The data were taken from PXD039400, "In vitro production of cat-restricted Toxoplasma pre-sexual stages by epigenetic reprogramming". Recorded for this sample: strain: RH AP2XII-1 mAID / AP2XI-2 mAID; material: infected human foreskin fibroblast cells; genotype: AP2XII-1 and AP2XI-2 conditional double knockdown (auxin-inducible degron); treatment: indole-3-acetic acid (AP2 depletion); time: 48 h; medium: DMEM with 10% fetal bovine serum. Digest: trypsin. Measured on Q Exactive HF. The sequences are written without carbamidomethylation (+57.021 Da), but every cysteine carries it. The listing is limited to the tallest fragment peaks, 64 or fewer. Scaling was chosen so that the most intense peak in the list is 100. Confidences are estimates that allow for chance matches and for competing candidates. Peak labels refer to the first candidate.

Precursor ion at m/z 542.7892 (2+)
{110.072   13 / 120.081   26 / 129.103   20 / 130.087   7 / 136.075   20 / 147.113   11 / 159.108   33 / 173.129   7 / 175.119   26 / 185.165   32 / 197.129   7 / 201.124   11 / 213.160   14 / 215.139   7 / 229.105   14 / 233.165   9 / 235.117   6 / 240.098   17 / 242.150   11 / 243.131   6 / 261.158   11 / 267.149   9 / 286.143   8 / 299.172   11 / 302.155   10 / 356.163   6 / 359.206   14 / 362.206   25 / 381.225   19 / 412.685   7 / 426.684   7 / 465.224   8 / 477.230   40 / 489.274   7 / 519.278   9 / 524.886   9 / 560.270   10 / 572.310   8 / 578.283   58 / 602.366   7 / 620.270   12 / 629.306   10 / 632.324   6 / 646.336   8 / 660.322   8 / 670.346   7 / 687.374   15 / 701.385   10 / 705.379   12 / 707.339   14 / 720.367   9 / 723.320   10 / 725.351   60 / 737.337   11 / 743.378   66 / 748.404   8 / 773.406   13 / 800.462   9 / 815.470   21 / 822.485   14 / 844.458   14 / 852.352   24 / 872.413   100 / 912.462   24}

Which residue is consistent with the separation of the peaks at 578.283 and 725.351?
Here the gap is 147.068, a match for phenylalanine (F) with its residue mass of 147.068.

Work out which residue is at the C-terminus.
Lysine (K)

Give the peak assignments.
  147.113 y1 +K
  362.206 y4 +GAS
  477.230 y5 +N(deam)
  578.283 y6 +T
  725.351 y7 +F
  872.413 y8 +F
  213.160 b2 +VI
  129.103 y1-H2O
  130.087 y1-NH3
  560.270 y6-H2O
  707.339 y7-H2O
  185.165 a2
  120.081 F immonium

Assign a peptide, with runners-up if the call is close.
VIFFTN(deam)GASK
Est. probability: 99%